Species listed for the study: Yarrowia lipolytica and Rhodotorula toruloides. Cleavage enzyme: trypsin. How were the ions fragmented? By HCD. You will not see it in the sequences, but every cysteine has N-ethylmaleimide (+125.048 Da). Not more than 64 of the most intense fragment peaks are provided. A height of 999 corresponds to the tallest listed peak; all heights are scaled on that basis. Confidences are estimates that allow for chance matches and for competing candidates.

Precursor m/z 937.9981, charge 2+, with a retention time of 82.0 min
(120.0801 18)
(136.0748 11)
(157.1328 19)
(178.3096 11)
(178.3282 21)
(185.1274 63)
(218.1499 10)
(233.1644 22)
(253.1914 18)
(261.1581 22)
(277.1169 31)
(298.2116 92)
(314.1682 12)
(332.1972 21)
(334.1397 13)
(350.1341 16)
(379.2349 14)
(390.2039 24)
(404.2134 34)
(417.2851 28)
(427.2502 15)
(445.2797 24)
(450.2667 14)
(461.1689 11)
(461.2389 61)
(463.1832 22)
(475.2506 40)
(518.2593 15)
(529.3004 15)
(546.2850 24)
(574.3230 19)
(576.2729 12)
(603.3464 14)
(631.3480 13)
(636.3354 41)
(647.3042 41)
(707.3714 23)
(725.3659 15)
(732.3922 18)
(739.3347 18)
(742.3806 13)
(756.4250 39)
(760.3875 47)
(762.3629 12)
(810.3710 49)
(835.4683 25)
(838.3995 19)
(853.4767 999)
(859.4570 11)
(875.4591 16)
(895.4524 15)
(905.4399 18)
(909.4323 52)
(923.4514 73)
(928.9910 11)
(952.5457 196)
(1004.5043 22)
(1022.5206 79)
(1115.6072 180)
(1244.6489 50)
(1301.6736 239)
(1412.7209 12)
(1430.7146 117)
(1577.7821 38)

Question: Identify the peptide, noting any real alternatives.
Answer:
* IALFEGEYVPPLAAGEAK, 0.99

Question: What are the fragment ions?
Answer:
- 218.1499: y2
- 404.2134: y4
- 475.2506: y5
- 546.2850: y6
- 756.4250: y8
- 853.4767: y9
- 952.5457: y10
- 1115.6072: y11
- 1244.6489: y12
- 1301.6736: y13
- 1430.7146: y14
- 1577.7821: y15
- 185.1274: b2
- 298.2116: b3
- 445.2797: b4
- 574.3230: b5
- 631.3480: b6
- 760.3875: b7
- 923.4514: b8
- 1022.5206: b9
- 835.4683: y9-H2O
- 742.3806: b7-H2O
- 905.4399: b8-H2O
- 1004.5043: b9-H2O
- 157.1328: a2
- 417.2851: a4
- 603.3464: a6
- 732.3922: a7
- 895.4524: a8
- 928.9910: precursor-H2O^2
- 233.1644: int. LF-CO
- 261.1581: int. LF
- 277.1169: int. FE
- 332.1972: int. ALF
- 334.1397: int. FEG
- 350.1341: int. GEY
- 379.2349: int. PPLA
- 390.2039: int. LFE
- 461.2389: int. ALFE
- 463.1832: int. FEGE
- 120.0801: F immonium
- 136.0748: Y immonium

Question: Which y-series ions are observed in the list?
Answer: y2, y4, y5, y6, y8, y9, y10, y11, y12, y13, y14 and y15.

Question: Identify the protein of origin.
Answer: Thioesterase domain-containing protein (AAT19DRAFT_9383, A0A2T0A213, Rhodotorula toruloides), residues 154 to 171; the same sequence is also encoded elsewhere (other genes: 1).